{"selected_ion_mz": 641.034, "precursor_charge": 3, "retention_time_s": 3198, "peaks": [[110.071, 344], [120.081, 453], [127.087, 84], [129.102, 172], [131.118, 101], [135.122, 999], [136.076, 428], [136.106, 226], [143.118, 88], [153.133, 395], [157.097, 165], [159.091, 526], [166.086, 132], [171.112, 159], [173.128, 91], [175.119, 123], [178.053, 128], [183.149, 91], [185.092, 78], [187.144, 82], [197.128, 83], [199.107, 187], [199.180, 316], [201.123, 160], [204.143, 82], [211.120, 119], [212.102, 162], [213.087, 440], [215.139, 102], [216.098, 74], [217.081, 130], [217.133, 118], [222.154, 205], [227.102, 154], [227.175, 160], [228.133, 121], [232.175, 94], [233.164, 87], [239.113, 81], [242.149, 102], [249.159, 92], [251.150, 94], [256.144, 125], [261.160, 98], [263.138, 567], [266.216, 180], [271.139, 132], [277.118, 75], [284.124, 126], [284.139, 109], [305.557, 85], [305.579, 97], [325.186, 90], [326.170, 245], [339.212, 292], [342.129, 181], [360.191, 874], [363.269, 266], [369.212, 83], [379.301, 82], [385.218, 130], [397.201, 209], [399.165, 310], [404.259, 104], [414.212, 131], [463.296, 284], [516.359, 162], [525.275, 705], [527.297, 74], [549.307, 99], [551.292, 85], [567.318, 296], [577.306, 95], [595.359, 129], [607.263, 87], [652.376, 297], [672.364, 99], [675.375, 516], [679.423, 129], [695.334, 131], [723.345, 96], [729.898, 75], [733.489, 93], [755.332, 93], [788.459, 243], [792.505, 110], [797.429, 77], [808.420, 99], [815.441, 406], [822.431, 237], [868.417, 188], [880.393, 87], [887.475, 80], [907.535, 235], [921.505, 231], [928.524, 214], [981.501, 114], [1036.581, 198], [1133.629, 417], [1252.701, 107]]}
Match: SK(+6.02)GLAPDLPEDLYHLIK(+6.02) (almost certain)
Formula: C76[13C]12H141N21O26
Intensity explained: 35%
Backbone bonds with an ion: 12 of 16
Source protein: Small ribosomal subunit protein uS15 (Rps13, P62301)
Observed mass: 1920.080 Da
Stretches of unproven order: S1-K2, G3-A5, P6-D7
Annotation:
| m/z | ion |
|---|---|
| 153.133 | y1 +K(+6.02) |
| 266.216 | y2 +I |
| 379.301 | y3 +L |
| 516.359 | y4 +H |
| 679.423 | y5 +Y |
| 792.505 | y6 +L |
| 907.535 | y7 +D |
| 1036.581 | y8 +E |
| 1133.629 | y9 +P |
| 567.318 | y9^2 |
| 729.898 | y12^2 +PDL |
| 222.154 | b2 +SK(+6.02) |
| 463.296 | b5 +GLA |
| 675.375 | b7 +PD |
| 788.459 | b8 +L |
| 135.122 | y1-H2O |
| 136.106 | y1-NH3 |
| 672.364 | y11-H2O^2 |
| 204.143 | b2-H2O |
| 242.149 | internal-GLA |
| 284.124 | internal-APD |
| 326.170 | internal-PDL |
| 342.129 | internal-PED |
| 414.212 | internal-LYH |
| 527.297 | internal-LYHL |
| 755.332 | internal-PEDLYH |
| 110.071 | immonium H |
| 136.076 | immonium Y |

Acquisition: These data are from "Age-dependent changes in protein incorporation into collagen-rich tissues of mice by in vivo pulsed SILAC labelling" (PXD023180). The sample was prepared from Mus musculus. The sample: treatment: pulsed SILAC heavy lysine diet. The enzyme used for digestion was trypsin. The fragmentation method was HCD.